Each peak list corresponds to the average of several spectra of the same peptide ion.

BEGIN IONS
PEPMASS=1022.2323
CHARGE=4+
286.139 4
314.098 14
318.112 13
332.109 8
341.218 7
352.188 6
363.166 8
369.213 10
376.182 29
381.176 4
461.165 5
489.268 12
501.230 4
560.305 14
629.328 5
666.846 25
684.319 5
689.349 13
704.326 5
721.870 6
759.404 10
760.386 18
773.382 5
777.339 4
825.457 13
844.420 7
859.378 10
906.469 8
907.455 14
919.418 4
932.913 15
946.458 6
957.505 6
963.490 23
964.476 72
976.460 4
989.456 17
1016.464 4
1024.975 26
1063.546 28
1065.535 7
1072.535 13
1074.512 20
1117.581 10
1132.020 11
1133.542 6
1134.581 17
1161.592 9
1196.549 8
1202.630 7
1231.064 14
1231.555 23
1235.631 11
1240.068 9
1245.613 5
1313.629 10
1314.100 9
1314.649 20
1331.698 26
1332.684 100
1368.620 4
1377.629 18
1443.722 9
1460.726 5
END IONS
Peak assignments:
m/z 376.182: y3 +NN[Deamidated]K
m/z 489.268: y4 +L
m/z 560.305: y5 +A
m/z 689.349: y6 +E
m/z 760.386: y7 +A
m/z 907.455: y8 +F
m/z 964.476: y9 +G
m/z 1063.546: y10 +V
m/z 1134.581: y11 +A
m/z 1235.631: y12 +T
m/z 1332.684: y13 +P
m/z 666.846: y13++
m/z 501.230: b5
m/z 629.328: b6 +K
m/z 859.378: b15++
m/z 932.913: b16++ +F
m/z 989.456: b17++ +L
m/z 1024.975: b18++ +A
m/z 1074.512: b19++ +V
m/z 1132.020: b20++ +D
m/z 1196.549: b21++ +E
m/z 1240.068: b22++ +S
m/z 1377.629: b24++ +FQ
m/z 946.458: y9-H2O
m/z 1443.722: y14-NH3
m/z 721.870: y14-H2O++
m/z 1016.464: b18-NH3++
m/z 1231.064: b22-H2O++
m/z 1231.555: b22-NH3++
m/z 1368.620: b24-H2O++
m/z 286.139: int. AVD
m/z 314.098: int. DES-H2O
m/z 332.109: int. DES
m/z 363.166: int. SFQ
m/z 369.213: int. PTAV
Best candidate: AADN[Deamidated]KKPVNSWTC[Carbamidomethyl]EDFLAVDESFQPTAVGFAEALNN[Deamidated]K (0.55) / AADN[Deamidated]KKPVNSWTC[Carbamidomethyl]EDFLAVDESFQPTAVGFAEALN[Deamidated]NK (0.45)
The doubt is over which residue is modified.
Protein match: Acid stress chaperone HdeA (hdeA, P0AES9)

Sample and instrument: The origin of the sample is Escherichia coli. The peptide ions were fragmented by HCD.